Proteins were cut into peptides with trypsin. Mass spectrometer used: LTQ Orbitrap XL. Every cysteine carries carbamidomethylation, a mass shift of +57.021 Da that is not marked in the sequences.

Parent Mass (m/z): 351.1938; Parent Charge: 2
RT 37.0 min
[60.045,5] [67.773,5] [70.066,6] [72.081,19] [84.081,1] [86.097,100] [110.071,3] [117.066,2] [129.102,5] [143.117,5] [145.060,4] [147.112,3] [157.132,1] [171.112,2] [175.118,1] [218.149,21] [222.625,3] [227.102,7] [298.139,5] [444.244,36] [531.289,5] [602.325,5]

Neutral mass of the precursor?
700.373 Da, the result of (m/z minus 1.00728) times 2.

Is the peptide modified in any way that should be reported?
No modifications to list.

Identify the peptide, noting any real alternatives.
SGIPEAK (98%)

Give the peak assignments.
immonium L/I = 86.097, y4 = 444.244, y2 = 218.149, int. PE = 227.102, immonium P = 70.066, int. PEA = 298.139, a1 = 60.045, y1-H2O = 129.102, int. GI-CO = 143.117, b2 = 145.060, y4++ = 222.625, y1 = 147.112, a2 = 117.066, int. GI = 171.112, immonium K-NH3 = 84.081